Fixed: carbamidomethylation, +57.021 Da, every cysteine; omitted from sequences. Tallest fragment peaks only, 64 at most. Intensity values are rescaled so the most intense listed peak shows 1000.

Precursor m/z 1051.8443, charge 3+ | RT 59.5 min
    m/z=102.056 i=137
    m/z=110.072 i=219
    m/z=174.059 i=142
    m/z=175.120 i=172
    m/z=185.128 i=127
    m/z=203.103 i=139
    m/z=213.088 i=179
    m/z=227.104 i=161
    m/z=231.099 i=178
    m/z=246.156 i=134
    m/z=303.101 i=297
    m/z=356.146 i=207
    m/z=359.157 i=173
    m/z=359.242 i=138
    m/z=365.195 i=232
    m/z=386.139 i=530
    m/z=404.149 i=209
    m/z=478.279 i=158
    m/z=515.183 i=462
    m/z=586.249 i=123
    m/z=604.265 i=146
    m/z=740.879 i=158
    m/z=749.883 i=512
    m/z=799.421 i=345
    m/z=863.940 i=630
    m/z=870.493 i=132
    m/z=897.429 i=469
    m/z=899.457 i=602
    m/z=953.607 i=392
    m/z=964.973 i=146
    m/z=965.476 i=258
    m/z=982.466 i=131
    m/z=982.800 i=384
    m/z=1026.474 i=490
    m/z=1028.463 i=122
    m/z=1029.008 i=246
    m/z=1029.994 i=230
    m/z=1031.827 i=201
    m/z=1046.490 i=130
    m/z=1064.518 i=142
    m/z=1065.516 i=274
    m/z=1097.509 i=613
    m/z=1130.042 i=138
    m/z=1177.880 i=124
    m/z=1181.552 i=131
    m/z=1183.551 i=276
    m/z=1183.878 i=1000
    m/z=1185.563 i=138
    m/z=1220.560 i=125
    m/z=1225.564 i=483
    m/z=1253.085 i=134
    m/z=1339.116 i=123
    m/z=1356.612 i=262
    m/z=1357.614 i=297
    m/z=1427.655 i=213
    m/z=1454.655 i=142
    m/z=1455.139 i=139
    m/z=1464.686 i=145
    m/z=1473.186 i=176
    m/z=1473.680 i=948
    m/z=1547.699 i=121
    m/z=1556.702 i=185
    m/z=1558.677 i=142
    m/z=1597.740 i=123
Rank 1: VQHLALHAFHNTEVEAMQAESCYQLAR
Chance of being right: 99%
Alternatives: none found
Modified residues: only the fixed ones | Chemical formula: C136H209N41O42S2 | Theoretical neutral mass: 3152.4920 Da | Mass error: +6.0 ppm | Species: Homo sapiens
Fragment matches: 175.12 = y1; 246.16 = y2; 359.24 = y3; 897.43 = y7; 1026.47 = y8; 1097.51 = y9; 1225.56 = y10; 1356.61 = y11; 1427.66 = y12; 1556.70 = y13; 365.20 = b3; 478.28 = b4; 870.49 = b8; 749.88 = b13++; 799.42 = b14++; 863.94 = b15++; 899.46 = b16++; 964.97 = b17++; 1029.01 = b18++; 1064.52 = b19++; 740.88 = b13-H2O++; 185.13 = LA internal; 203.10 = TE-CO internal; 213.09 = TE-H2O internal; 231.10 = TE internal; 102.06 = immonium E; 110.07 = immonium H; 965.48 = b17++ 13C; 1357.61 = y11 13C

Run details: Species: Homo sapiens. Sample conditions: extract: whole proteome; method: triplex SILAC (light/medium/heavy), basic reversed-phase fractionation, Q Exactive; silac mix: light DMSO, medium lenalidomide 1 uM, heavy lenalidomide 10 uM; fraction: 13. The sample was digested using trypsin. How were the ions fragmented? By HCD.